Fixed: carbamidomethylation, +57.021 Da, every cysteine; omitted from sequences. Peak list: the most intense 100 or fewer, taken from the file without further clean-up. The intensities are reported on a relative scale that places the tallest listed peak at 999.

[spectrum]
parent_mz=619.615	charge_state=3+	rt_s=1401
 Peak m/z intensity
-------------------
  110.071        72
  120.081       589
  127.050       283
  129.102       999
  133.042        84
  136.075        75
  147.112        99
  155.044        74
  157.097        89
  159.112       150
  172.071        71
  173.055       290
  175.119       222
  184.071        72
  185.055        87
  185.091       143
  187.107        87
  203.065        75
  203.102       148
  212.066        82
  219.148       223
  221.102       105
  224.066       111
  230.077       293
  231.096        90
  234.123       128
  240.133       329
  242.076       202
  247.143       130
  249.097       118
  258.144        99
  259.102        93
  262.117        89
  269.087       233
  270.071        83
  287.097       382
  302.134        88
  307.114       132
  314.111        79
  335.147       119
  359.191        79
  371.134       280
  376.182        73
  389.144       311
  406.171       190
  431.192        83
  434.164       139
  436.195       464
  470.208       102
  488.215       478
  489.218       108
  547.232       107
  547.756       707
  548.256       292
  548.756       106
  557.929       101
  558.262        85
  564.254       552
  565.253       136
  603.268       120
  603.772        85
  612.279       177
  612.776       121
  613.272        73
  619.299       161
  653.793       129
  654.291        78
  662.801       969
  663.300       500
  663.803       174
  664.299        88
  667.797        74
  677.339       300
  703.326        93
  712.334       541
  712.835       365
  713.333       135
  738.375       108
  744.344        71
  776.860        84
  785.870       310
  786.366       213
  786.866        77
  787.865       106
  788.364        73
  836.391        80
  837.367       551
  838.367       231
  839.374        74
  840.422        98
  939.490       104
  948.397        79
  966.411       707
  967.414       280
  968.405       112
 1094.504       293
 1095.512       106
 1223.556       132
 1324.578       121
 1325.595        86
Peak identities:
* 175.12 = y1
* 335.15 = y2
* 436.20 = y3
* 564.25 = y4
* 677.34 = y5
* 837.37 = y6
* 966.41 = y7
* 1094.50 = y8
* 547.76 = y8^2+
* 1223.56 = y9
* 612.28 = y9^2+
* 662.80 = y10^2+
* 712.33 = y11^2+
* 785.87 = y12^2+
* 173.06 = b2
* 287.10 = b3
* 434.16 = b4
* 547.23 = y4-NH3
* 948.40 = y7-H2O
* 603.27 = y9-H2O^2+
* 653.79 = y10-H2O^2+
* 703.33 = y11-H2O^2+
* 776.86 = y12-H2O^2+
* 155.04 = b2-H2O
* 269.09 = b3-H2O
* 270.07 = b3-NH3
* 259.10 = a3
* 406.17 = a4
* 203.10 = internal TE-CO
* 219.15 = internal FV-CO
* 230.08 = internal N[Deamidated]N
* 231.10 = internal TE
* 234.12 = internal NF-CO
* 240.13 = internal EK-H2O
* 247.14 = internal FV
* 258.14 = internal EK
* 262.12 = internal NF
* 359.19 = internal TEK
* 120.08 = immonium F
* 133.04 = immonium C(cam)
* 548.26 = y8^2+ 13C
* 548.76 = y8^2+ 13C2
* 565.25 = y4 13C
* 603.77 = y9-H2O^2+ 13C
* 612.78 = y9^2+ 13C
* 613.27 = y9^2+ 13C2
* 654.29 = y10-H2O^2+ 13C
* 663.30 = y10^2+ 13C
* 663.80 = y10^2+ 13C2
* 664.30 = y10^2+ 13C3
* 712.84 = y11^2+ 13C
* 713.33 = y11^2+ 13C2
* 786.37 = y12^2+ 13C
* 786.87 = y12^2+ 13C2
* 838.37 = y6 13C
* 839.37 = y6 13C2
* 967.41 = y7 13C
* 1095.51 = y8 13C
Putative IDs: {"GN[Deamidated]NFVTEKECLQTCR": 0.60, "GNN[Deamidated]FVTEKECLQTCR": 0.40}
Localization is not certain.
Source protein: Protein AMBP (AMBP, P02760)
Taxon: Homo sapiens
Neutral mass: 1855.823 Da

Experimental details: The sample derives from Homo sapiens. Conditions of this sample: material: urine; clinical group: healthy; extract: protein fraction (ultrafiltration retentate, digested); fraction: fraction 6; method: LC-MS/MS, Q Exactive. Dissociation method: HCD.